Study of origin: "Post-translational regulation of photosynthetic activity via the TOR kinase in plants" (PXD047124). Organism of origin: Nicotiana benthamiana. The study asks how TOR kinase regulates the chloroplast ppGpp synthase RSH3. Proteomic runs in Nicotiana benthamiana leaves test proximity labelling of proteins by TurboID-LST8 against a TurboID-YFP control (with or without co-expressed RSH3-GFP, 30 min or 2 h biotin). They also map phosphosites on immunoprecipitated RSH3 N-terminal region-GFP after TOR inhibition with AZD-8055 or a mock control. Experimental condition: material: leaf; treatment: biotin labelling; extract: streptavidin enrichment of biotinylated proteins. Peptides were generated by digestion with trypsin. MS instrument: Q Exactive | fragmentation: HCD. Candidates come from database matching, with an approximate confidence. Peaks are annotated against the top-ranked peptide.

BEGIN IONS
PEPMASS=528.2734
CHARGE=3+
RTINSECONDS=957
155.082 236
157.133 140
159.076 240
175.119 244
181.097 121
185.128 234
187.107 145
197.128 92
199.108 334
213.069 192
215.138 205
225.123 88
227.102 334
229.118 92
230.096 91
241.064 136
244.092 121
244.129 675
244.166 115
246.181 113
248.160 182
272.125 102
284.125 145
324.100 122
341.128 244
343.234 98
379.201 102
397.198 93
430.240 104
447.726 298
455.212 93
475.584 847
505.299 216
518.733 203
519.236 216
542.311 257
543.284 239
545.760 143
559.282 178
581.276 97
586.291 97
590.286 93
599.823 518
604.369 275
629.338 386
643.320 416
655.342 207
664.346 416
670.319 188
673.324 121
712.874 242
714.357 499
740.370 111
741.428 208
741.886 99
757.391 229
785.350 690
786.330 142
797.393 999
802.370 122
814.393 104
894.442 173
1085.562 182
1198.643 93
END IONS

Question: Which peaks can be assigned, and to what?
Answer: 159.08 = b2, 246.18 = y2, 284.13 = int. GPE, 455.21 = int. PELD, 475.58 = y13³⁺, 505.30 = y5, 543.28 = y10²⁺, 599.82 = y11²⁺, 604.37 = y6, 655.34 = y12-H2O²⁺, 664.35 = y12²⁺, 712.87 = y13²⁺, 741.43 = y7, 1085.56 = y10, 1198.64 = y11

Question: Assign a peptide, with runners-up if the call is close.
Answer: TGPELDQTHVSTAVK
Confidence in the match: firm